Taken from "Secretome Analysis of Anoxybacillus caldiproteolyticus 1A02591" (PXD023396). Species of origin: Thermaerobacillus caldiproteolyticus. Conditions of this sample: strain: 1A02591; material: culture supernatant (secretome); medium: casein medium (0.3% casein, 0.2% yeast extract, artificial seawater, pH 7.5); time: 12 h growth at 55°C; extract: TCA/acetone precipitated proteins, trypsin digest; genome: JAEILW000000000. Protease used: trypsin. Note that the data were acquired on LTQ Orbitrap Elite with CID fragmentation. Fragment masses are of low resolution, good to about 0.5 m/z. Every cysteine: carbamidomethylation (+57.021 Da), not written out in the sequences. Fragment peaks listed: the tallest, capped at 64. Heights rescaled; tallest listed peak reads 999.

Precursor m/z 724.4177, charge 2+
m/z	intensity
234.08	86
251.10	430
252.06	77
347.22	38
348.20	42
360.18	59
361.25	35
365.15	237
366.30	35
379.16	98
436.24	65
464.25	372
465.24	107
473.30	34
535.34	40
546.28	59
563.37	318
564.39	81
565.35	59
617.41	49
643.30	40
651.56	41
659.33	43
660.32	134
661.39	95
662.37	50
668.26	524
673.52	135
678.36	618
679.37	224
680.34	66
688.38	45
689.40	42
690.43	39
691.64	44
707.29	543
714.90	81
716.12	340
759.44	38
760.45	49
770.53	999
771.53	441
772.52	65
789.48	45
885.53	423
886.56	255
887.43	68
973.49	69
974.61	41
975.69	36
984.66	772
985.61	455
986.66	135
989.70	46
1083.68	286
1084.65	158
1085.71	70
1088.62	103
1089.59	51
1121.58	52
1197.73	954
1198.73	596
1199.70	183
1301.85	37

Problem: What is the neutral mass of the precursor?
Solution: 1446.821 Da, found by subtracting 1.00728 from the m/z and multiplying the difference by 2.

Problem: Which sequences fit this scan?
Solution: IHNVVDPSLIGGVK 0.99

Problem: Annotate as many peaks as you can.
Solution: 251.10 -> b2, 347.22 -> b3-18, 348.20 -> b3-17, 360.18 -> y4, 365.15 -> b3, 366.30 -> b3 isotope, 436.24 -> a4, 464.25 -> b4, 465.24 -> b4 isotope, 473.30 -> y5, 535.34 -> a5, 546.28 -> b5-17, 563.37 -> b5, 564.39 -> b5 isotope, 660.32 -> b6-18, 668.26 -> y13^2, 673.52 -> y7, 678.36 -> b6, 679.37 -> b6 isotope, 770.53 -> y8, 771.53 -> y8 isotope, 885.53 -> y9, 886.56 -> y9 isotope, 984.66 -> y10, 985.61 -> y10 isotope, 1083.68 -> y11, 1084.65 -> y11 isotope, 1088.62 -> b10, 1089.59 -> b10 isotope, 1197.73 -> y12, 1198.73 -> y12 isotope, 1301.85 -> b13

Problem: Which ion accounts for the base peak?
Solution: The ion y8 gives the peak at m/z 770.53; it corresponds to the last 8 residues (PSLIGGVK), charge 1+.

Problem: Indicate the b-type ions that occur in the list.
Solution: b2, b3, b4, b5, b6, b10 and b13.

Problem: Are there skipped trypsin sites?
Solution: No.